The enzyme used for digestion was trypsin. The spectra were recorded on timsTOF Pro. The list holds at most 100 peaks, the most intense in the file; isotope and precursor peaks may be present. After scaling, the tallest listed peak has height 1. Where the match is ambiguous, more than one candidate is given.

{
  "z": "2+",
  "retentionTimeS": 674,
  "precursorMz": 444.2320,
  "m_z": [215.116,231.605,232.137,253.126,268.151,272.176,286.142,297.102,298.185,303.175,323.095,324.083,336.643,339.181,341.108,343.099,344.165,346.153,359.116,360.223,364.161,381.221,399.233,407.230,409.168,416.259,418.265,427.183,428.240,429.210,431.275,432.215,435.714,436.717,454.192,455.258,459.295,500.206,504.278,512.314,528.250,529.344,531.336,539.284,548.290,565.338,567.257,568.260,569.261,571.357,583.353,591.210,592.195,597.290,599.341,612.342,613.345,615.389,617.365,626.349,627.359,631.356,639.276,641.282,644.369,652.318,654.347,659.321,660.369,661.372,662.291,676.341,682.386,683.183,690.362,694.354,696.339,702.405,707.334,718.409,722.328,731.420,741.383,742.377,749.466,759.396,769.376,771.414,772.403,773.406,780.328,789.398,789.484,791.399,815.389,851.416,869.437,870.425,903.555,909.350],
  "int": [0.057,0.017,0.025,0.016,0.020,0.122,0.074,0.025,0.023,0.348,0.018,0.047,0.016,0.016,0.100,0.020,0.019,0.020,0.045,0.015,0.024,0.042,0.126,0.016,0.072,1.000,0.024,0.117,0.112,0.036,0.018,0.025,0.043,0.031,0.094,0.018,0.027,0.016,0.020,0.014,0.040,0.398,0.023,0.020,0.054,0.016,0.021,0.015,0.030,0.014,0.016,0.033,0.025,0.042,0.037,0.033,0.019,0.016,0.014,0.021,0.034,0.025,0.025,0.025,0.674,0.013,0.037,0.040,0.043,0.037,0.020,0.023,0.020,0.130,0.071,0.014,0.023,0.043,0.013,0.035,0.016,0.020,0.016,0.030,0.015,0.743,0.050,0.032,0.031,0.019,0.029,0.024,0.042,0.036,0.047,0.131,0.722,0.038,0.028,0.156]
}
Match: QDDILAGR
Confidence: high, 99%
Modifications: none | Elemental formula: C36H62N12O14 | Calculated mass: 886.4508 Da | Precursor mass error: -1.6 ppm | Matched intensity: 51% | Bonds covered: 6 of 7 | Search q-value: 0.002 | Neutral mass: 886.449 Da | Specificity: one end was not made by the enzyme
Annotated peaks: 215.116 [y2-17], 232.137 [y2], 303.175 [y3], 341.108 [b3-18], 359.116 [b3], 399.233 [y4-17], 416.259 [y4], 435.714 [p-17^2], 454.192 [b4-18], 512.314 [y5-17], 529.344 [y5], 626.349 [y6-18], 644.369 [y6], 741.383 [y7-18], 742.377 [y7-17], 759.396 [y7]